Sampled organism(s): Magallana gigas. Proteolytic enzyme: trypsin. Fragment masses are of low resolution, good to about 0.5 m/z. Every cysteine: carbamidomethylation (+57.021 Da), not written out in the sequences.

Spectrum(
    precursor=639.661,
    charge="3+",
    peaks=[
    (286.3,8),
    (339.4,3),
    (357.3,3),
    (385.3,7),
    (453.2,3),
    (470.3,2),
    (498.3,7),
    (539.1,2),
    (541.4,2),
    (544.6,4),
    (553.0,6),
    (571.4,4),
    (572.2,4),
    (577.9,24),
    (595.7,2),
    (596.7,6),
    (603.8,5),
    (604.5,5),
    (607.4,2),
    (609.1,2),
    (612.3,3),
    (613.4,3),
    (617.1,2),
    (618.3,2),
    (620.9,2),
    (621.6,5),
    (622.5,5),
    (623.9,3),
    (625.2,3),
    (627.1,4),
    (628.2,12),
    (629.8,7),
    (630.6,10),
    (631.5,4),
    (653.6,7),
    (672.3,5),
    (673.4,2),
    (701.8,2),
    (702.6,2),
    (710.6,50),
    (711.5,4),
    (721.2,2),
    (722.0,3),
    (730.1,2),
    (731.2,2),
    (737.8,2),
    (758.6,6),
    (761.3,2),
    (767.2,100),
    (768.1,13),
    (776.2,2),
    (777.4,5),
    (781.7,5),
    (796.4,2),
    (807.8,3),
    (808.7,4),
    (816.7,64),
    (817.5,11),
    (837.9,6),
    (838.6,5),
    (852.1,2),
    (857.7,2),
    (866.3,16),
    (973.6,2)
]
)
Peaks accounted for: 286.3 is b3; 385.3 is b4; 553.0 is y10^2; 577.9 is y16^3; 612.3 is b6; 653.6 is y12^2; 710.6 is y13^2; 767.2 is y14^2; 816.7 is y15^2; 866.3 is y16^2
Match: ADVVLNNSTVHVFSTEGK 0.99
Modifications: none
Theoretical neutral mass: 1915.9640 Da
Share of listed intensity explained: 57%